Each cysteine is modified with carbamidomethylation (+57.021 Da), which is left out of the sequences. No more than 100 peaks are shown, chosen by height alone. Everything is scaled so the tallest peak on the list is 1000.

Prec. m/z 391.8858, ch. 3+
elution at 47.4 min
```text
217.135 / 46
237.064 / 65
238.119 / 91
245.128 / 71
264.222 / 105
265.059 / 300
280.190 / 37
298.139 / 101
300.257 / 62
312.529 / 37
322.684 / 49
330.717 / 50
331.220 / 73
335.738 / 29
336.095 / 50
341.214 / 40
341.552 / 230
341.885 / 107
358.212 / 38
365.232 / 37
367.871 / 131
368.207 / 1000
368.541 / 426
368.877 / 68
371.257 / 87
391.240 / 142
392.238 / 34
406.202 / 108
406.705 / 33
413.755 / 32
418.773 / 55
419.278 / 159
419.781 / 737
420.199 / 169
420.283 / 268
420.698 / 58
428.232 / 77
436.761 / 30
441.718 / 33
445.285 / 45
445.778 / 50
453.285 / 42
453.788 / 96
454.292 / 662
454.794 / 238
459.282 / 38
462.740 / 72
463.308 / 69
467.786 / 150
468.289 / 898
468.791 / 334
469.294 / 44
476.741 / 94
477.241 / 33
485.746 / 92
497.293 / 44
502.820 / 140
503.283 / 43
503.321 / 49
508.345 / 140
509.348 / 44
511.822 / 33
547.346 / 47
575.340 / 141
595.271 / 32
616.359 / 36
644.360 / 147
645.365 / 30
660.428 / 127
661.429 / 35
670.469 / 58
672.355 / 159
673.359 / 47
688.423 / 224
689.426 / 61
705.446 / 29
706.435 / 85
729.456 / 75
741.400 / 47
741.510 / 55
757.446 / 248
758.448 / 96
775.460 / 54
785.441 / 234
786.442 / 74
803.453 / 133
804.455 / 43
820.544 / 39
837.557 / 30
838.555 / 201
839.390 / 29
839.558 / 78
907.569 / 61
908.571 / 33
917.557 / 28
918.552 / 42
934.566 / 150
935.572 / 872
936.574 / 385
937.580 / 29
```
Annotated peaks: {"264.222": "y2", "508.345": "y4", "670.469": "y5", "335.738": "y5++", "741.510": "y6", "371.257": "y6++", "838.555": "y7", "419.781": "y7++", "280.190": "y7+++", "503.283": "y8++", "368.207": "y9+++", "336.095": "b3", "907.569": "y8-H3PO4", "454.292": "y8-H3PO4++", "502.820": "y9-H3PO4++", "238.119": "b3-H3PO4", "406.202": "b5-H3PO4", "331.220": "internal PAR(+6.02)", "358.212": "internal PFL", "575.340": "internal PAR(+6.02)PF", "595.271": "internal PS(+79.97)PAR(+6.02)", "688.423": "internal PAR(+6.02)PFL", "368.541": "y9+++ 13C", "368.877": "y9+++ 13C2", "420.283": "y7++ 13C", "454.794": "y8-H3PO4++ 13C", "503.321": "y9-H3PO4++ 13C", "509.348": "y4 13C", "689.426": "internal PAR(+6.02)PFL 13C", "839.558": "y7 13C", "908.571": "y8-H3PO4 13C"}
Peptide: APS(+79.97)PAR(+6.02)PFLK(+4.03)
Confidence: high
PTMs: phosphorylation on S3, a heavy SILAC label on R6 and a SILAC label on K10 | Formula: C45[13C]6H79[2H]4N14O15P | Calculated mass: 1172.6352 Da | Mass error: +0.3 ppm | Intensity explained: 41% | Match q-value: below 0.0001 | Source protein: Microtubule cross-linking factor 1 (MTCL1, Q9Y4B5) | Location: 41-50 | Taxon: Homo sapiens | Observed mass: 1172.636 Da

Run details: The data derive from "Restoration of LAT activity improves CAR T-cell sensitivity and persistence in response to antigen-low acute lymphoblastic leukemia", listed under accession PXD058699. In terms of species, the sample is from Homo sapiens. Conditions of this sample: strain: Jurkat (CD22BBz CAR clone) co-incubated with NALM6; material: cells; time: 15 min co-incubation; extract: phosphopeptides (TiO2 and Fe-NTA enrichment); fraction: high pH fraction 5. Protease used: trypsin. MS/MS on Q Exactive HF-X, fragmentation by HCD.